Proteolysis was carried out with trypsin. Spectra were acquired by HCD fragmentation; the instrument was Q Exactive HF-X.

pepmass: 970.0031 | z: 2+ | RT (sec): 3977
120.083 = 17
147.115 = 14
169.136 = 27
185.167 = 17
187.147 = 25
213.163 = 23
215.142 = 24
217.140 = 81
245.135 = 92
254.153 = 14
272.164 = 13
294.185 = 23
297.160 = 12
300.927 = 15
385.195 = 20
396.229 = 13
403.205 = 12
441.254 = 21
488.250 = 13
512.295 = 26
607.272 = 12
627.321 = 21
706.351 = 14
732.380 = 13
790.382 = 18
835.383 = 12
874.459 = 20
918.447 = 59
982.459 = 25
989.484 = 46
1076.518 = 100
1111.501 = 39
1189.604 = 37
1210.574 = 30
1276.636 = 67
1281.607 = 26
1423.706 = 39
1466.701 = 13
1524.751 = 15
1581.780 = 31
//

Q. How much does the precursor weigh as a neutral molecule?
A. 1937.992 Da, the result of (m/z minus 1.00728) times 2.

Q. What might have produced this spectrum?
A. {"IMLGTFSLSAGAYDAFFK": "almost certain"}

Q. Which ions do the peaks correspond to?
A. 120.083 [immonium F], 147.115 [y1], 217.140 [a2], 245.135 [b2], 254.153 [internal LGT-H2O], 272.164 [internal LGT], 294.185 [y2], 403.205 [internal MLGT], 441.254 [y3], 512.295 [y4], 627.321 [y5], 732.380 [b7-H2O], 790.382 [y6], 918.447 [y8], 989.484 [y9], 1076.518 [y10], 1189.604 [y11], 1276.636 [y12], 1423.706 [y13], 1524.751 [y14], 1581.780 [y15]
Likely interfering peptide: TLEEGQAVEFEVETSDR, charge 2, m/z 969.96; its peaks: 215.142 [b2], 607.272 [y5], 982.459 [y8], 1111.501 [y9], 1210.574 [y10], 1281.607 [y11], 1466.701 [y13]